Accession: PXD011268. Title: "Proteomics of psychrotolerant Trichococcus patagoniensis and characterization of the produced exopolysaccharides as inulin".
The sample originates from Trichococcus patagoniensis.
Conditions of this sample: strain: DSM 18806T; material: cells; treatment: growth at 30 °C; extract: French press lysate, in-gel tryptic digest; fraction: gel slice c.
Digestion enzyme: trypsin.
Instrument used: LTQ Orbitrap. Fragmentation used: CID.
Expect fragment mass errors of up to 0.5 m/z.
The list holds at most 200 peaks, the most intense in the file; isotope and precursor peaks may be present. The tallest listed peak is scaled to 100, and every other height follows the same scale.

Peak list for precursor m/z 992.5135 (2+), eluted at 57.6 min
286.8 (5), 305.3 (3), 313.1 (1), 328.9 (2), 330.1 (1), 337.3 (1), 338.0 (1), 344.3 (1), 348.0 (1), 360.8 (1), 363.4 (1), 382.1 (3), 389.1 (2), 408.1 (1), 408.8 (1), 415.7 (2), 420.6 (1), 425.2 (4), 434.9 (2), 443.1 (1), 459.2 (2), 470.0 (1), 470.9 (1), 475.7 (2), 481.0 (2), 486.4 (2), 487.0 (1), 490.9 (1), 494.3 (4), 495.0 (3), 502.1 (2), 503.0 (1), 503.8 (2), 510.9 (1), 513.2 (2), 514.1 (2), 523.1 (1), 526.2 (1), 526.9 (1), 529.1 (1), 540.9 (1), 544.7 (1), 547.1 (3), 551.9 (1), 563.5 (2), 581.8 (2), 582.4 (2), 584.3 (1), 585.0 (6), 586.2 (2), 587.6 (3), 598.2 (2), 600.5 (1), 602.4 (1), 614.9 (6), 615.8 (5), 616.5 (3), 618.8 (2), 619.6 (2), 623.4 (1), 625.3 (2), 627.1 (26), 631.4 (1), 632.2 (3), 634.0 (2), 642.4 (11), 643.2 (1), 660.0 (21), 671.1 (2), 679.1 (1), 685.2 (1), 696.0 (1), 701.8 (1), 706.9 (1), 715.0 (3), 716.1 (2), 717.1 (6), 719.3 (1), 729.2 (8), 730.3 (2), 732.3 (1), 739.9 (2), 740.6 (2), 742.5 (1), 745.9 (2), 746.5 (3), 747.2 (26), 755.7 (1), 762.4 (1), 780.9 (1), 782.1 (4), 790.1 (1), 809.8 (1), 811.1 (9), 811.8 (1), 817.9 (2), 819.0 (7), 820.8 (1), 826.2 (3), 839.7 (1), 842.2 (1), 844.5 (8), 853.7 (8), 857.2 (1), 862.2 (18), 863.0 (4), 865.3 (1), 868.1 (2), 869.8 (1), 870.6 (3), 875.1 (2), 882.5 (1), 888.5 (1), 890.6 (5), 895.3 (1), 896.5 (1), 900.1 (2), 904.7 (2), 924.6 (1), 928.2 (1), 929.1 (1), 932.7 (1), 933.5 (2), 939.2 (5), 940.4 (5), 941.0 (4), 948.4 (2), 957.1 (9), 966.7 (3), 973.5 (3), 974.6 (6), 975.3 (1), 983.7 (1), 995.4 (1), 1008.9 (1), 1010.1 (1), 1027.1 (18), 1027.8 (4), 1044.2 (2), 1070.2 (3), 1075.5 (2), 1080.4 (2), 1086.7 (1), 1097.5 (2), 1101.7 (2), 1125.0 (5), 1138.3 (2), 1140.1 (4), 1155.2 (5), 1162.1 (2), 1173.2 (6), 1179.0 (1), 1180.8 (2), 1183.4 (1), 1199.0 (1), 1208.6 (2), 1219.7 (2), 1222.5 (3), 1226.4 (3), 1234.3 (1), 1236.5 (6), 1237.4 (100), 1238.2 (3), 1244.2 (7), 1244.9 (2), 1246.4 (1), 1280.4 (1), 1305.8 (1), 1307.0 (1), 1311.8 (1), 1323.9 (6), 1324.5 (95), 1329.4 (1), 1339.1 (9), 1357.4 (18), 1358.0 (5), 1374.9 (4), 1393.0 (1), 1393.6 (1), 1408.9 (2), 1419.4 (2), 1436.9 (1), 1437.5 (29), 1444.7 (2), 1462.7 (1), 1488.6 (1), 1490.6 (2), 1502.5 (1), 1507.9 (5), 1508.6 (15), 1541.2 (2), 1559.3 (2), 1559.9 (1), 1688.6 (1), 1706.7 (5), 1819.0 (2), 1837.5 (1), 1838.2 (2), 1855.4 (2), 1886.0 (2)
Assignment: LFSQALSPISEAISDFMK, probability 0.99
Elemental formula: C90H142N20O28S; Calculated mass: 1983.0023 Da; Backbone bonds with an ion: 11 of 17; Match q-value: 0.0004; Organism: Trichococcus patagoniensis; Precursor neutral mass: 1983.012 Da; Residues whose order the peaks leave open: L1-F2, S3-Q4, S10-E11, A12-I13, F16-K18
Assignments: 425.2 [y3+]; 547.1 [b5+]; 627.1 [y5+]; 632.2 [a6+]; 660.0 [b6+]; 729.2 [b7-H2O+]; 730.3 [b7-H2O+ iso1]; 747.2 [b7+]; 811.1 [y7+]; 826.2 [b8-H2O+]; 844.5 [b8+]; 862.2 [y16++]; 957.1 [b9+]; 1027.1 [y9+]; 1226.4 [b12-H2O+]; 1237.4 [y11+]; 1324.5 [y12+]; 1357.4 [b13+]; 1437.5 [y13+]; 1444.7 [b14+]; 1508.6 [y14+]